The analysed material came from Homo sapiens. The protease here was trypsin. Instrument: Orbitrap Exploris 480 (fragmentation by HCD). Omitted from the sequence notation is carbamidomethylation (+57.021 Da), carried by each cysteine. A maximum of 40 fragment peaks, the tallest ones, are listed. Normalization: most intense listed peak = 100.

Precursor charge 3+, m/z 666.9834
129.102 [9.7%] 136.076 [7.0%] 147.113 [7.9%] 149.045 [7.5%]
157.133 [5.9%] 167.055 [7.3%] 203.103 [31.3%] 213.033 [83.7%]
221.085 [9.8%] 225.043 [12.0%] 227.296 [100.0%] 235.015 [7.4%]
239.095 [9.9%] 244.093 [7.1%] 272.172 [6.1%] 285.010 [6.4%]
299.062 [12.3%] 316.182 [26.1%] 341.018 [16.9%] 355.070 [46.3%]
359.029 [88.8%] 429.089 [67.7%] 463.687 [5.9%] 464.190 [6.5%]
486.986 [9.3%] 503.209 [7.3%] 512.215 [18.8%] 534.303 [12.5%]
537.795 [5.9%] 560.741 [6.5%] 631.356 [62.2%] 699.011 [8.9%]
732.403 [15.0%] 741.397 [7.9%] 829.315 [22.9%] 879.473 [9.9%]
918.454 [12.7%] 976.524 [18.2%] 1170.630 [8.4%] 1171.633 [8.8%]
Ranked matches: {"GSEAEAHM[+15.9949]PPPFTPYVPR": "90%"}
Formula: C90H131N23O27S; Error: -1.1 ppm; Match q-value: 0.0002; Protein: Mechanosensitive cation channel TMEM63A (TMEM63A, O94886); Species: Homo sapiens; Measured neutral mass: 1997.928 Da; Residues the ladder does not order: G1-M8, Y15-V16, P17-R18
Labelled peaks:
129.102 [9.7%] [none] 136.076 [7.0%] [immonium Y] 147.113 [7.9%] [none] 149.045 [7.5%] [none]
157.133 [5.9%] [none] 167.055 [7.3%] [none] 203.103 [31.3%] [none] 213.033 [83.7%] [none]
221.085 [9.8%] [none] 225.043 [12.0%] [none] 227.296 [100.0%] [none] 235.015 [7.4%] [none]
239.095 [9.9%] [none] 244.093 [7.1%] [none] 272.172 [6.1%] [y2] 285.010 [6.4%] [none]
299.062 [12.3%] [none] 316.182 [26.1%] [y5++] 341.018 [16.9%] [none] 355.070 [46.3%] [none]
359.029 [88.8%] [none] 429.089 [67.7%] [none] 463.687 [5.9%] [b9++] 464.190 [6.5%] [b9++ isotope]
486.986 [9.3%] [none] 503.209 [7.3%] [b10-H2O++] 512.215 [18.8%] [b10++] 534.303 [12.5%] [y4]
537.795 [5.9%] [none] 560.741 [6.5%] [b11++] 631.356 [62.2%] [y5] 699.011 [8.9%] [none]
732.403 [15.0%] [y6] 741.397 [7.9%] [none] 829.315 [22.9%] [b8] 879.473 [9.9%] [y7]
918.454 [12.7%] [none] 976.524 [18.2%] [y8] 1170.630 [8.4%] [y10] 1171.633 [8.8%] [y10 isotope]